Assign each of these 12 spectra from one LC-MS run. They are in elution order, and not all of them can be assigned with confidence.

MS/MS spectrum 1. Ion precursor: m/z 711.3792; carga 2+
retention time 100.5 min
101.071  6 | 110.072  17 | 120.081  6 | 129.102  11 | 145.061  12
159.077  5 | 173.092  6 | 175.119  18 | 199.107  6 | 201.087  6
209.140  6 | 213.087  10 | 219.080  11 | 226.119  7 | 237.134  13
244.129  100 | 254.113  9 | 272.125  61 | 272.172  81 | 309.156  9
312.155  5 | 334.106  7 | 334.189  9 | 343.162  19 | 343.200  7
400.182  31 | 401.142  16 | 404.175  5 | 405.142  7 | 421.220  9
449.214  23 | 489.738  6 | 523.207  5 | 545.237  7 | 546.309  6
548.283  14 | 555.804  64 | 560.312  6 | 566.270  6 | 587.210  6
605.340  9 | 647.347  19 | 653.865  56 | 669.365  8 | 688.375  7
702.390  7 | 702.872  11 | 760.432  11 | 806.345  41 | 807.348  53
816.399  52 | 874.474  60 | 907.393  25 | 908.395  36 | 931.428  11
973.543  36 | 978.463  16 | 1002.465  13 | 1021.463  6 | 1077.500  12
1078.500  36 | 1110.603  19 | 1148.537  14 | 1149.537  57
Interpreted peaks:
y(1) 175.119
y(7) 647.347
y(8) 760.432
y(9) 874.474
y(10) 973.543
y(11) 1110.603
y(11)(2+) 555.804
y(12)(2+) 605.340
y(13)(2+) 653.865
b(2) 213.087
b(3) 312.155
b(4) 449.214
b(5) 548.283
a(4) 421.220
int. PVH 334.189
imm H 110.072
Candidate: DPVHVNITGGGVTR
Chance of being right: 99%
Mods: none; Theoretical neutral mass: 1420.7423 Da; Error: +1.1 ppm; Explained intensity: 30%; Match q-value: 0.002; Measured neutral mass: 1420.744 Da; Peptide ends: one end was not made by the enzyme

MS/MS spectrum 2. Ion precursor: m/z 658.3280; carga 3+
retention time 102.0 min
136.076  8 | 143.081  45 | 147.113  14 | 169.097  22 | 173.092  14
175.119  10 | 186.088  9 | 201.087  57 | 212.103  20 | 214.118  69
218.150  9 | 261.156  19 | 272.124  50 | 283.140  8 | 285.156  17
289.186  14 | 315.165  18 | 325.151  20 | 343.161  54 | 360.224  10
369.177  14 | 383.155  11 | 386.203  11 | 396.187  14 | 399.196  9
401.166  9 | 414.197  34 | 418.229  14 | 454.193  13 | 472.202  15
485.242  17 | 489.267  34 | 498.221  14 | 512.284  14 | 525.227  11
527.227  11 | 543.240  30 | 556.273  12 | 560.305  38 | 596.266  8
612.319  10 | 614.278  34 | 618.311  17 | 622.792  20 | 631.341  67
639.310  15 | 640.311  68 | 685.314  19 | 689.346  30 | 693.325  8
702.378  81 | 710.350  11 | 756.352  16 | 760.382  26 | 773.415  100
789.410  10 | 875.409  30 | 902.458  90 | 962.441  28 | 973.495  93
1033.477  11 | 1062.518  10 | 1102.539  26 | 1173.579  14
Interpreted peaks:
y(1) 147.113
y(2) 261.156
y(3) 360.224
y(4) 489.267
y(5) 618.311
y(6) 689.346
y(7) 760.382
y(8) 875.409
y(9) 962.441
y(10) 1033.477
y(12)(2+) 622.792
b(2) 214.118
b(3) 285.156
b(4) 399.196
b(5) 512.284
y(12)-17(2+) 614.278
b(8)-17 710.350
int. AAE 272.124
int. PNA 283.140
int. EVN-18 325.151
int. EVN 343.161
int. AAEE 401.166
int. EEVN 472.202
Candidate: VNANIGASPNASDAAEEVNK selected as M+2
Chance of being right: 90%
Mods: none; Theoretical neutral mass: 1969.9341 Da; Explained intensity: 33%; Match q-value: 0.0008; Measured neutral mass: 1971.962 Da (M+2 peak)

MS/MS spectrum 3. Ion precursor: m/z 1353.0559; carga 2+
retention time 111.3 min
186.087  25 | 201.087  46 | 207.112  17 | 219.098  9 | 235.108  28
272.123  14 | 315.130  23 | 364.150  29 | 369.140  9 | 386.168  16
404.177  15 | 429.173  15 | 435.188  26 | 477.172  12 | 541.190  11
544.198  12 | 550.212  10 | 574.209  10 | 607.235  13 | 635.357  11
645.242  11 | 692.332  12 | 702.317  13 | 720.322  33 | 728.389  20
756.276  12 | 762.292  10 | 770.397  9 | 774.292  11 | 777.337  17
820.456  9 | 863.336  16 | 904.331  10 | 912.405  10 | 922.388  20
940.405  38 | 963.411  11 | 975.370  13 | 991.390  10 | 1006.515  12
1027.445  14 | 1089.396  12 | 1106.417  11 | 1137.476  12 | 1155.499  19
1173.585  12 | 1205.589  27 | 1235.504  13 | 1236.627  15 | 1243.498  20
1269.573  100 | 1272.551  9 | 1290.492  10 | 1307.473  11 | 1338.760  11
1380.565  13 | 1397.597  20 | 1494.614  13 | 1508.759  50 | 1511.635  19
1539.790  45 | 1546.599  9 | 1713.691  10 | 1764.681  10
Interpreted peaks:
y(2) 219.098
y(4) 404.177
y(8) 762.292
y(9) 863.336
y(10) 991.390
y(11) 1106.417
y(13) 1307.473
y(17) 1764.681
b(2) 235.108
b(3) 364.150
b(4) 435.188
b(5) 550.212
b(6) 607.235
b(7) 720.322
b(8) 777.337
b(9) 940.405
b(10) 1027.445
b(11) 1155.499
b(13) 1397.597
b(14) 1511.635
b(16) 1713.691
y(2)-18 201.087
y(3)-18 272.123
y(4)-18 386.168
y(11)-17 1089.396
y(13)-17 1290.492
b(7)-18 702.317
b(9)-18 922.388
b(11)-18 1137.476
b(13)-17 1380.565
b(14)-17 1494.614
a(2) 207.112
a(9) 912.405
int. AN 186.087
int. NAE 315.130
Candidate: YAEAN[+0.9840]GLGYSQNQNSDQTDGDANAEA selected as M+1
Chance of being right: 90%
Mods: deamidation on N5; Theoretical neutral mass: 2703.0805 Da; Explained intensity: 54%; Measured neutral mass: 2704.097 Da (M+1 peak)

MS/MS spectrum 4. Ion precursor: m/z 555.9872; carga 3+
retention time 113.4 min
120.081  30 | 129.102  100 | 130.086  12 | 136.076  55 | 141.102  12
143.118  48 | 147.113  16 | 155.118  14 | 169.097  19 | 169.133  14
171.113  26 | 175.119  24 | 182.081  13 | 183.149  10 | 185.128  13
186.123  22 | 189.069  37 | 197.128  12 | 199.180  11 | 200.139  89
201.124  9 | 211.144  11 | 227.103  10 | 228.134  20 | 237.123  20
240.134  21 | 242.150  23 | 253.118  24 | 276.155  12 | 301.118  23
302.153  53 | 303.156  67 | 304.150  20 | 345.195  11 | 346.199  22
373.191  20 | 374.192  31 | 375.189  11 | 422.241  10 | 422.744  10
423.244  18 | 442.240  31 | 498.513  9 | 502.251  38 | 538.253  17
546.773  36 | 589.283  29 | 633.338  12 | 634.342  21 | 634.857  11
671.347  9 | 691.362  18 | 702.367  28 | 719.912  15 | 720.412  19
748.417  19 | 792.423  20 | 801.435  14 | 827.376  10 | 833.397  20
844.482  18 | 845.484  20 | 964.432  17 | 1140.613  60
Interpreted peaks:
y(1) 147.113
y(2) 276.155
y(4) 502.251
y(5) 589.283
y(6) 702.367
y(7) 801.435
y(10) 1140.613
y(11)(2+) 634.857
y(13)(2+) 719.912
b(2) 228.134
y(1)-18 129.102
y(1)-17 130.086
a(2) 200.139
y(13)(2+) isotope 720.412
Candidate: [+57.0215]-AVVAKPEIVLSPEEK
Chance of being right: 75%
Measured neutral mass: 1664.940 Da

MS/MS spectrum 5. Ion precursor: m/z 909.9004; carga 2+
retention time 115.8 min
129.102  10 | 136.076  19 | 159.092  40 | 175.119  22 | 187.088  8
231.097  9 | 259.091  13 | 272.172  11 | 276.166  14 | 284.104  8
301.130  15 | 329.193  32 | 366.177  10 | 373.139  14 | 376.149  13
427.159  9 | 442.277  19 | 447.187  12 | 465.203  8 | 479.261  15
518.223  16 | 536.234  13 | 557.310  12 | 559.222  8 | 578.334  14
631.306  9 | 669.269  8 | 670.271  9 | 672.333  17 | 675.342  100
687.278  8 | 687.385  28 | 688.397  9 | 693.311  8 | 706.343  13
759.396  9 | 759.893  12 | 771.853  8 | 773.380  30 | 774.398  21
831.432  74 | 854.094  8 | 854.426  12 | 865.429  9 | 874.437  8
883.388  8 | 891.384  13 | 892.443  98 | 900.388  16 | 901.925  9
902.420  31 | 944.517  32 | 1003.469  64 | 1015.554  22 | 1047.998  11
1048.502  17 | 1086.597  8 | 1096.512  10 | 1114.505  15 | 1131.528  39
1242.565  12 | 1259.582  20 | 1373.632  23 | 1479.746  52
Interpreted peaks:
y(1) 175.119
y(2) 272.172
y(3) 329.193
y(4) 442.277
y(5) 557.310
y(6) 672.333
y(7) 773.380
y(8) 902.420
y(9) 1003.469
y(10) 1131.528
y(11) 1259.582
y(12) 1373.632
b(2) 259.091
b(4) 559.222
b(5) 687.278
y(10)-17 1114.505
y(11)-17 1242.565
y(13)-17(2+) 771.853
b(3)-18 427.159
b(5)-18 669.269
a(2) 231.097
precursor-18(2+) 900.388
imm W 159.092
b(5)-18 isotope 670.271
Candidate: EEWNQQTETDDLGPR selected as M+1
Chance of being right: 99%
Mods: none; Theoretical neutral mass: 1816.7864 Da; Explained intensity: 38%; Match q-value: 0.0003; Measured neutral mass: 1817.786 Da (M+1 peak)

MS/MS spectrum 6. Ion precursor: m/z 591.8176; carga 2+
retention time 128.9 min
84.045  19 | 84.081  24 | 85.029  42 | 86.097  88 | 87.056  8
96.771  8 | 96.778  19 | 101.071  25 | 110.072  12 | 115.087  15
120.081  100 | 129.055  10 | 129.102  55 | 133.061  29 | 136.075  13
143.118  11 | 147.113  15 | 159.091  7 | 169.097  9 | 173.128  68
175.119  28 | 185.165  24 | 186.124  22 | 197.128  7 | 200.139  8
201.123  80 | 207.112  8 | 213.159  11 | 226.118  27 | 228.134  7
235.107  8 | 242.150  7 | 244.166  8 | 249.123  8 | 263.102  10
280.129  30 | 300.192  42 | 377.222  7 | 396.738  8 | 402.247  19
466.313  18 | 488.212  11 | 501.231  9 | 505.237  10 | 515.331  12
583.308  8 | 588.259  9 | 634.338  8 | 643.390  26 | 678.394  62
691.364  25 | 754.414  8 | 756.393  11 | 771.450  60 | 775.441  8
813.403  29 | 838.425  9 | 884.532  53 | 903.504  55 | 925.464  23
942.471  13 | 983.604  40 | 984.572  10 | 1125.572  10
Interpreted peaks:
y(1) 133.061
y(2) 280.129
y(4) 505.237
b(4) 466.313
b(6) 678.394
b(7) 775.441
b(8) 903.504
y(2)-17 263.102
y(4)-17 488.212
precursor-17(2+) 583.308
imm Q-17 84.045
imm L/I 86.097
imm N 87.056
imm Q 101.071
imm F 120.081
Candidate: RPVLPDPQFN
Chance of being right: 99%
Mods: none; Theoretical neutral mass: 1181.6193 Da; Error: +1.1 ppm; Explained intensity: 33%; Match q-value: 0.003; Measured neutral mass: 1181.621 Da; Peptide ends: one end was not made by the enzyme

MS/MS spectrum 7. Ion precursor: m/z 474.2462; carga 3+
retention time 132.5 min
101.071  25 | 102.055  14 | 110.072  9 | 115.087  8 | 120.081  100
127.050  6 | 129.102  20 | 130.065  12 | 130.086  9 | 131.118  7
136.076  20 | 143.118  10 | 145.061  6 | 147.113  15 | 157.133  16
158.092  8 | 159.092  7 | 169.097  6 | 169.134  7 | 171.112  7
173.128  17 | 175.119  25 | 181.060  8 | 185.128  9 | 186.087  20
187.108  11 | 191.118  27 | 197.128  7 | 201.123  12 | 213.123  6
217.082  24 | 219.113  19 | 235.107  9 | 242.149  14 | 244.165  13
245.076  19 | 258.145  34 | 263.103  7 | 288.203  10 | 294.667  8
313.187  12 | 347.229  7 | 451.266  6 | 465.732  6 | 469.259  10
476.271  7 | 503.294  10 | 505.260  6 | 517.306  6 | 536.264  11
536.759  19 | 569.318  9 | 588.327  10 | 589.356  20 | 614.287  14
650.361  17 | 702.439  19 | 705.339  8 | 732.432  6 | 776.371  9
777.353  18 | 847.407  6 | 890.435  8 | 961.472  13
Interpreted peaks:
y(1) 147.113
y(5) 614.287
y(6) 777.353
y(7) 890.435
y(8) 961.472
b(2) 219.113
y(1)-18 129.102
y(1)-17 130.086
y(2)-18 258.145
y(9)-18(2+) 536.264
y(9)-17(2+) 536.759
a(2) 191.118
int. ALQ 313.187
imm Q 101.071
imm E 102.055
imm H 110.072
imm F 120.081
imm Y 136.076
Candidate: FALQALYGH[+57.0215]SEK
Chance of being right: 65%
Measured neutral mass: 1419.717 Da

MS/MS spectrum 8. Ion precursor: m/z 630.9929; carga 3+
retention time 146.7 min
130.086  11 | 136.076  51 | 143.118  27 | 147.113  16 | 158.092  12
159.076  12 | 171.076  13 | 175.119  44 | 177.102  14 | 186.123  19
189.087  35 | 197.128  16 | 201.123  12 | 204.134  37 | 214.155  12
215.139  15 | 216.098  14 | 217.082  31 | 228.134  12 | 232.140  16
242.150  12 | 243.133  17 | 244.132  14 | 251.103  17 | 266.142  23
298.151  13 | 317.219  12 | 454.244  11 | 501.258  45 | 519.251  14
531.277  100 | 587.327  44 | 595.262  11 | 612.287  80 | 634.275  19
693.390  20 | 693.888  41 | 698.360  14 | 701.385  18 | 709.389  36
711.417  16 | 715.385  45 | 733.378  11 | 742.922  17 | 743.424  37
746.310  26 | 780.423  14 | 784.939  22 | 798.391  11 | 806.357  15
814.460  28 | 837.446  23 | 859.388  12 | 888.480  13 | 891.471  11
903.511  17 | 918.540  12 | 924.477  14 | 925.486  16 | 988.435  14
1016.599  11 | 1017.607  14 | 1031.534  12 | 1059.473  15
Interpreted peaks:
y(1) 147.113
y(2) 204.134
y(3) 317.219
y(7) 709.389
y(8) 780.423
y(9) 837.446
y(10) 924.477
b(3) 244.132
y(1)-17 130.086
y(2)-18 186.123
imm Y 136.076
y(10) isotope 925.486
Candidate: VGSQTLSYGASGAGTFSLGK selected as M+3
Chance of being right: 90%
Mods: none; Theoretical neutral mass: 1886.9374 Da; Explained intensity: 19%; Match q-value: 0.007; Measured neutral mass: 1889.957 Da (M+3 peak)

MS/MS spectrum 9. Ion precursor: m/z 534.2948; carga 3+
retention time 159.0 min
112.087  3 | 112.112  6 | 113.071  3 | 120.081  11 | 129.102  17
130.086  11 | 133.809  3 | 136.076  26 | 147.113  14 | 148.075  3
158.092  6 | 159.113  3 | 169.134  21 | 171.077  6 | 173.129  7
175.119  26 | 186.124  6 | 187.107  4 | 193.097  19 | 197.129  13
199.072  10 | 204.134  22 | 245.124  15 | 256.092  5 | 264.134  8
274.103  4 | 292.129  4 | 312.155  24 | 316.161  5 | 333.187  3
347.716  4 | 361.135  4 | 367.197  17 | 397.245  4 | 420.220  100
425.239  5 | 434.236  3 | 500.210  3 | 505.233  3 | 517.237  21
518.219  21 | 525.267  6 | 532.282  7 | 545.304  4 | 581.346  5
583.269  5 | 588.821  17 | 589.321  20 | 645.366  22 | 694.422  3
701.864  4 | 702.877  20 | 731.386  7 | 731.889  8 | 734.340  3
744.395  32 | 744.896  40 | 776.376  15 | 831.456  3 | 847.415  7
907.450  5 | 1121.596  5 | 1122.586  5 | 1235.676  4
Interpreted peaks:
y(1) 147.113
y(2) 204.134
y(3) 367.197
y(5) 583.269
y(8) 907.450
y(9)(2+) 532.282
y(10)(2+) 588.821
y(11)(2+) 645.366
y(12)(2+) 702.877
y(13)(2+) 731.386
b(2) 197.129
b(3) 312.155
b(4) 425.239
b(6) 694.422
b(6)(2+) 347.716
y(1)-18 129.102
y(1)-17 130.086
y(2)-18 186.124
y(2)-17 187.107
a(1) 112.112
a(2) 169.134
a(4) 397.245
imm R-17 112.087
imm Y 136.076
y(10)(2+) isotope 589.321
y(13)(2+) isotope 731.889
Candidate: [+26.0157]-LGDLLRPLNSEYGK
Chance of being right: 80%
Measured neutral mass: 1599.863 Da

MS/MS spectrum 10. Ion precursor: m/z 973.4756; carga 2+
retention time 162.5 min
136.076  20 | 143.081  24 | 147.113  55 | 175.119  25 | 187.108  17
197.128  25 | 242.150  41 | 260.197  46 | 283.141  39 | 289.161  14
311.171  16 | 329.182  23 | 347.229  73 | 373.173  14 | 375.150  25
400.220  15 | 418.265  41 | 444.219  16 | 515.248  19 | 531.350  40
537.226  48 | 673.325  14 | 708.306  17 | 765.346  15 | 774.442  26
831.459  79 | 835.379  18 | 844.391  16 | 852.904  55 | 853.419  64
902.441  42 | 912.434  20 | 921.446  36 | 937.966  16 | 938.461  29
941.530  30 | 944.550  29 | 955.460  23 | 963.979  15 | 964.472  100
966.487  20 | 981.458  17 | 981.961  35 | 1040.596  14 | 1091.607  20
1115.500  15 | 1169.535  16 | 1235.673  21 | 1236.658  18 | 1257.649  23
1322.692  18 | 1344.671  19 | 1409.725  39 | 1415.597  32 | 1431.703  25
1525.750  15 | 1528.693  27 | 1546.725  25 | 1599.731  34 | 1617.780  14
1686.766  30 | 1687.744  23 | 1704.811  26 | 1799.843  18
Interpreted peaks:
y(1) 147.113
y(2) 260.197
y(3) 347.229
y(4) 418.265
y(5) 531.350
y(8) 774.442
y(9) 831.459
y(10) 944.550
y(11) 1091.607
y(13) 1235.673
y(14) 1322.692
y(15) 1409.725
y(16) 1546.725
y(17) 1617.780
y(18) 1704.811
y(18)(2+) 852.904
y(19)(2+) 902.441
y(20)(2+) 937.966
b(2) 143.081
b(3) 242.150
b(4) 329.182
b(5) 400.220
b(6) 537.226
b(12) 1115.500
b(16) 1415.597
b(17) 1528.693
b(18) 1599.731
b(19) 1686.766
b(20) 1799.843
y(16)-17(2+) 765.346
y(18)-17(2+) 844.391
b(4)-18 311.171
precursor-18(2+) 964.472
int. VS 187.108
y(20)(2+) isotope 938.461
Candidate: AAVSADSSGSFIGGGELASLK + a sodium ion in place of a proton (+21.982 Da) (site open)
Chance of being right: 90%
Measured neutral mass: 1944.937 Da

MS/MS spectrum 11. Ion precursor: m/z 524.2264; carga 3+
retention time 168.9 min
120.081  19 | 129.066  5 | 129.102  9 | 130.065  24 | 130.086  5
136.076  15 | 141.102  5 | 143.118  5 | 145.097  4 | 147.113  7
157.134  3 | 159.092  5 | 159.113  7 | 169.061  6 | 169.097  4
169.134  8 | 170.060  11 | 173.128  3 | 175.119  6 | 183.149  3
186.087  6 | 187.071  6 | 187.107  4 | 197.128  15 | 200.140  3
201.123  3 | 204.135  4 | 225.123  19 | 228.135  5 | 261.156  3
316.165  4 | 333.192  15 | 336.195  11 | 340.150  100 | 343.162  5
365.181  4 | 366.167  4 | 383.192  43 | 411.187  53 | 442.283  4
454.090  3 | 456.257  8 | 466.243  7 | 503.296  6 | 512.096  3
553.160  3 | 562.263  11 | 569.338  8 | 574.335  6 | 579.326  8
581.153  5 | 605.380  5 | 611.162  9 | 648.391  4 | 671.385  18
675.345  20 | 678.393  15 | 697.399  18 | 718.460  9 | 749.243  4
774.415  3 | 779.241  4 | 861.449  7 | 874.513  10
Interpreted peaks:
y(1) 147.113
y(2) 333.192
y(4) 562.263
y(5) 675.345
y(6) 774.415
y(7) 861.449
b(2) 186.087
b(5) 512.096
b(6) 611.162
y(1)-18 129.102
y(1)-17 130.086
y(2)-17 316.165
b(2)-17 169.061
imm W 159.092
Candidate: GQSGEVVSVLNDWK with an iron(III) ion in place of three protons (+52.911 Da) (unlocalised)
Chance of being right: 90%
Measured neutral mass: 1569.657 Da

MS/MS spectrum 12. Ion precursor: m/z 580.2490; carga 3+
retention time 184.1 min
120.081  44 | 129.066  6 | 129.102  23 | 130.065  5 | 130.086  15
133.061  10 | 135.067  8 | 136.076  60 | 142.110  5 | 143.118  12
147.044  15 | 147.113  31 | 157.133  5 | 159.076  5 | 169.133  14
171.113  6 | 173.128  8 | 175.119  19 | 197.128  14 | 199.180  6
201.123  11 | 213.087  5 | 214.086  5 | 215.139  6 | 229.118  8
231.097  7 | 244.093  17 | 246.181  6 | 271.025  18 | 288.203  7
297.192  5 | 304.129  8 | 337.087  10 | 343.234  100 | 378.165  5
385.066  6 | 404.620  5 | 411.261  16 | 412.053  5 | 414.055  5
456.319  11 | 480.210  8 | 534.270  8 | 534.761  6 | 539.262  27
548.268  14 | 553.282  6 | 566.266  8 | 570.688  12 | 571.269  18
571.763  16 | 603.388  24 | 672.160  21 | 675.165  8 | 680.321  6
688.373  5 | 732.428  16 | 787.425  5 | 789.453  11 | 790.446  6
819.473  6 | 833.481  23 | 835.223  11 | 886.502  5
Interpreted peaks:
y(1) 147.113
y(2) 246.181
y(3) 343.234
y(4) 456.319
y(5) 603.388
y(6) 732.428
y(7) 833.481
b(5) 672.160
b(6) 835.223
y(1)-18 129.102
y(1)-17 130.086
y(8)-18 886.502
int. PV-28 169.133
int. PV 197.128
int. TE-18 213.087
int. TE 231.097
int. TEF 378.165
imm F 120.081
imm Y 136.076
Candidate: DQNFNYATEFIPVK + an iron(III) ion in place of three protons (+52.911 Da) (site open)
Chance of being right: 90%
Measured neutral mass: 1737.725 Da

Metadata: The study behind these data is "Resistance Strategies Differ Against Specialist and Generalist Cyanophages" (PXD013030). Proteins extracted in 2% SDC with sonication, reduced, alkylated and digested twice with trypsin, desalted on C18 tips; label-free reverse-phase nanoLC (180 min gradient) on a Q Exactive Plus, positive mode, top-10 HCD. Sample details: organism: Synechococcus; treatment: cyanophage infection. For digestion, trypsin was used. Fragmentation method: HCD.